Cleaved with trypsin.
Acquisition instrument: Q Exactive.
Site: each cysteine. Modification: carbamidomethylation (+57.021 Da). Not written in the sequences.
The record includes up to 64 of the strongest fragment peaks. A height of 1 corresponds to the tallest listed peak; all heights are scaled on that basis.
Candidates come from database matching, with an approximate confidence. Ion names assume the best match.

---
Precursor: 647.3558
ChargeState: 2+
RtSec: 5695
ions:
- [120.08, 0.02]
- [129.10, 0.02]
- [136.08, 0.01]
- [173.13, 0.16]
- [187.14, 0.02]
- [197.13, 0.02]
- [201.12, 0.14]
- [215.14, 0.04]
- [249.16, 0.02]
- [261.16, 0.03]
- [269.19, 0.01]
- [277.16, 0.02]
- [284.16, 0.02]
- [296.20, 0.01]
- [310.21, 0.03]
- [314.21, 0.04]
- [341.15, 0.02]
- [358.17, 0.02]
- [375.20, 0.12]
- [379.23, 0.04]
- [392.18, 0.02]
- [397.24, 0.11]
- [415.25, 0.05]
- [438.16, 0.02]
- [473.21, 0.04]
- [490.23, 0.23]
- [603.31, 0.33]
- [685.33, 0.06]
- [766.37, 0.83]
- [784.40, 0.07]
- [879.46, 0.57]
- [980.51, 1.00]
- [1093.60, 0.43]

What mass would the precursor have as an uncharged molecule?
The value is 1292.697 Da, the product of (m/z − 1.00728) and 2.

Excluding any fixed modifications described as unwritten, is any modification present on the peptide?
No modifications to list.

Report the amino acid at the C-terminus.
Lysine (K)

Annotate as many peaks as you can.
129.10 → y_1-H2O
136.08 → imm Y
173.13 → a_2
187.14 → LT-CO internal
197.13 → LT-H2O internal
201.12 → b_2
215.14 → LT internal
249.16 → LY-CO internal
261.16 → y_2
277.16 → LY internal
296.20 → b_3-H2O
314.21 → b_3
358.17 → y_3-NH3
375.20 → y_3
392.18 → YLD internal
397.24 → b_4-H2O
415.25 → b_4
490.23 → y_4
603.31 → y_5
766.37 → y_6
879.46 → y_7
980.51 → y_8
1093.60 → y_9

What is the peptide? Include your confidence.
SLLTLYLDNNK 99%

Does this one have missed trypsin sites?
No missed cleavages.

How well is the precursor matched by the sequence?
Against the calculated m/z of 647.3561, the error is -0.4 ppm.

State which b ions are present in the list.
b2, b3 and b4.

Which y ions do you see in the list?
y2, y3, y4, y5, y6, y7, y8 and y9.